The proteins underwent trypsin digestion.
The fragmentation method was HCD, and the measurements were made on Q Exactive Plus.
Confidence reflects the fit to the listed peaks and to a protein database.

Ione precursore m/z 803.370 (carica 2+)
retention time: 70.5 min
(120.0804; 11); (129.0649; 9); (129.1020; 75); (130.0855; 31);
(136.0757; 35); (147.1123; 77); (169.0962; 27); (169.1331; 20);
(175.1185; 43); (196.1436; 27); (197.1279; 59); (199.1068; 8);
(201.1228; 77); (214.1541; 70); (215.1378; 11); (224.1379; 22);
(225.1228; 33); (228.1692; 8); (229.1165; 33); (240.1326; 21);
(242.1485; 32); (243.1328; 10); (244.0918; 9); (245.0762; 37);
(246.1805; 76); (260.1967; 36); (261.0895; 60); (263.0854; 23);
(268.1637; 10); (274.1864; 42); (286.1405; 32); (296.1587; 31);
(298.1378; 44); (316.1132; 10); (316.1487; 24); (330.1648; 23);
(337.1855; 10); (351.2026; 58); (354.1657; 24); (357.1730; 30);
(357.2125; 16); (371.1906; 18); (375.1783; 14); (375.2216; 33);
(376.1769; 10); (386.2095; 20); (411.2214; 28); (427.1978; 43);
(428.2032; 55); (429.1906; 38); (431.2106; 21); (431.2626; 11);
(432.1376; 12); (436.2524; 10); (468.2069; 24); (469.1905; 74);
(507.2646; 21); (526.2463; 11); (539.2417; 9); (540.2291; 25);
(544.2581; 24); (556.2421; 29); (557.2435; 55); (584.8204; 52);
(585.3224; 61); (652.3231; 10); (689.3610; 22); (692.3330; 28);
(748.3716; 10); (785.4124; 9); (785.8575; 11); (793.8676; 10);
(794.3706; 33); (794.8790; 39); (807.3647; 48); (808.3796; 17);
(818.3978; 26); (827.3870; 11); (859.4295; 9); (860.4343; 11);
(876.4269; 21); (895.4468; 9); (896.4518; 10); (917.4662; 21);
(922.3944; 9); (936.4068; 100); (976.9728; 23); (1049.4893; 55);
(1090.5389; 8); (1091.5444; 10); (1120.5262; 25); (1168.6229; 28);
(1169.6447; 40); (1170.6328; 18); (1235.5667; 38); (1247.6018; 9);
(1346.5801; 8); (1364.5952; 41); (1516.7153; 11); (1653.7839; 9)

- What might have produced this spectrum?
  1. QLEDAIEDC(+57.02)TNAVK, probability 90%

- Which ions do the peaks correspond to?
  129.1020 -> y1-H2O, 130.0855 -> y1-NH3, 147.1123 -> y1, 214.1541 -> a2, 224.1379 -> b2-H2O, 225.1228 -> b2-NH3, 228.1692 -> y2-H2O, 242.1485 -> b2, 246.1805 -> y2, 316.1132 -> internal EDA, 354.1657 -> b3-NH3, 371.1906 -> b3, 431.2626 -> y4, 468.2069 -> b4-H2O, 469.1905 -> b4-NH3, 539.2417 -> b5-H2O, 540.2291 -> b5-NH3, 652.3231 -> b6-H2O, 692.3330 -> y6, 794.3706 -> p-H2O++, 794.8790 -> p-H2O++ isotope, 807.3647 -> y7, 936.4068 -> y8, 1049.4893 -> y9, 1120.5262 -> y10, 1346.5801 -> y12-H2O, 1364.5952 -> y12

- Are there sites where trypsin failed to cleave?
  No, none.

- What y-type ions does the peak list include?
  y1, y2, y4, y6, y7, y8, y9, y10 and y12.

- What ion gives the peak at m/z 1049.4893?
  At m/z 1049.4893: y9, corresponding to the last 9 residues (IEDCTNAVK), charge 1+.

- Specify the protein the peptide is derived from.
  DnaJ homolog subfamily C member 7 (Dnajc7, Q9QYI3), residues 309 to 322.